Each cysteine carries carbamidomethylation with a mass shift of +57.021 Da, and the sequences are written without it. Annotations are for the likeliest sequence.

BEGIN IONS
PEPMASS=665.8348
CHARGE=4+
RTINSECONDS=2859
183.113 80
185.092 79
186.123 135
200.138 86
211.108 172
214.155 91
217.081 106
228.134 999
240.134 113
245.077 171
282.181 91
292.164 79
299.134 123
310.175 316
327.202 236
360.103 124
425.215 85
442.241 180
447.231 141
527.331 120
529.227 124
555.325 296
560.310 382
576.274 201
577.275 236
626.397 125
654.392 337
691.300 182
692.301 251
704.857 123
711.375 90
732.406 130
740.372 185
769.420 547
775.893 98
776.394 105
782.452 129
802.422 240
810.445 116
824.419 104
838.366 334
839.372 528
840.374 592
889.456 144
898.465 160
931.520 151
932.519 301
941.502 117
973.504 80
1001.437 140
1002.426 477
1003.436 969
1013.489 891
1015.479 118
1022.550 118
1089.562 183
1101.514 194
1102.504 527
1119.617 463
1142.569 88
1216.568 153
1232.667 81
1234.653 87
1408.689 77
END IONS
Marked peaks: 310.175 = y2; 1119.617 = y9; 560.310 = y9^2+; 1234.653 = y10; 704.857 = y12^2+; 740.372 = y13^2+; 775.893 = y14^2+; 824.419 = y15^2+; 442.241 = b4; 555.325 = b5; 654.392 = b6; 769.420 = b7; 898.465 = b8; 1013.489 = b9; 292.164 = y2-H2O; 425.215 = b4-NH3; 527.331 = a5; 626.397 = a6; 240.134 = internal-PAA; 360.103 = internal-DED; 529.227 = internal-PAASSD; 711.375 = internal-PLSREQ; 776.394 = y14^2+ 13C
Interpretation: GIRDIVDEDPAASSDPLSREQVYK
How sure: confident
Modified residues: none; Precursor error: +0.4 ppm; Bond coverage: 12 of 23; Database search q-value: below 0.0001; Source protein: Uncharacterized protein (LMXM_31_0350, E9B2F6); Protein's organism: Leishmania mexicana; Residues the ladder does not order: G1-D4, P16-V22, Y23-K24
Likely interfering peptide: INVYFDESAGGR (2+, m/z 664.32): 228.134 = b2; 327.202 = b3; 447.231 = y5; 576.274 = y6; 691.300 = y7; 838.366 = y8; 1001.437 = y9

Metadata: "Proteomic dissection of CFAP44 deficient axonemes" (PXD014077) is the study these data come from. Derived from Leishmania mexicana MHOM/GT/2001/U1103. Experimental condition: strain: MHOM/GT/2001/U1103 Cas9 T7; material: flagellar skeletons (axonemes) of promastigotes; genotype: parental (Cas9 T7); extract: detergent- and salt-insoluble flagellar skeleton fraction. The digestion used trypsin. MS/MS on Q Exactive, fragmentation by HCD.